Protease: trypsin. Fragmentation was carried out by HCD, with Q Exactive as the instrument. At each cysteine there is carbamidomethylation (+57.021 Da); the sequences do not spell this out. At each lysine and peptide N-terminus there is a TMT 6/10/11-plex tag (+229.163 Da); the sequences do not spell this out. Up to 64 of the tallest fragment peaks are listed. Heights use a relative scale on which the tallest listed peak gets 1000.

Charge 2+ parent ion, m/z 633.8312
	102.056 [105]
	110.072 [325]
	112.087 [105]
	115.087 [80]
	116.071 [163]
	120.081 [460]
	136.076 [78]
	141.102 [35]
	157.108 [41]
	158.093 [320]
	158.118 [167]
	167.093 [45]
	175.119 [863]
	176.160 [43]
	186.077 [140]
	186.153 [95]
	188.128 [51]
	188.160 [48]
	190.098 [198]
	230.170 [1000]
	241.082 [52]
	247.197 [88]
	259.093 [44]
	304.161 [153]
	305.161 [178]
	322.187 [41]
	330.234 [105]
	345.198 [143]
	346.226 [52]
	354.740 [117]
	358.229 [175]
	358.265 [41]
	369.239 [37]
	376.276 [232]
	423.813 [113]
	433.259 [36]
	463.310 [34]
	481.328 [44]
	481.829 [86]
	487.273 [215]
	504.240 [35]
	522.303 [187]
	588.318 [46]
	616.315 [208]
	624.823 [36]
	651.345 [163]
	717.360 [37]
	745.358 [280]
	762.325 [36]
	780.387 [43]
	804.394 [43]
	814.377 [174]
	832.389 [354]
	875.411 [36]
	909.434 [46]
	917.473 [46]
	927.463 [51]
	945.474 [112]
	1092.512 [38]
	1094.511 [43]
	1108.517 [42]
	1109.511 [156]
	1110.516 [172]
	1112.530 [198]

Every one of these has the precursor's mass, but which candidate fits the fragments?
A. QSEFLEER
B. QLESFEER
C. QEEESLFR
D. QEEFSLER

C, which is QEEESLFR. Ion matches (b and y): 4 for A, 4 for B, 12 for C and 8 for D.

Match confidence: 99%
Peak annotations:
102.056: Imm-E
112.087: Imm-R-NH3
120.081: Imm-F
157.108: y1-H2O
158.093: y1-NH3
175.119: y1
230.170: tag ion
241.082: internal EE-H2O
259.093: internal EE
305.161: y2-NH3
322.187: y2
330.234: a1
358.229: b1
487.273: b2
522.303: y4
588.318: a3
616.315: b3
624.823: p-H2O 2+
651.345: y5
717.360: a4
745.358: b4
780.387: y6
804.394: a5
814.377: b5-H2O
832.389: b5
909.434: y7
917.473: a6
927.463: b6-H2O
945.474: b6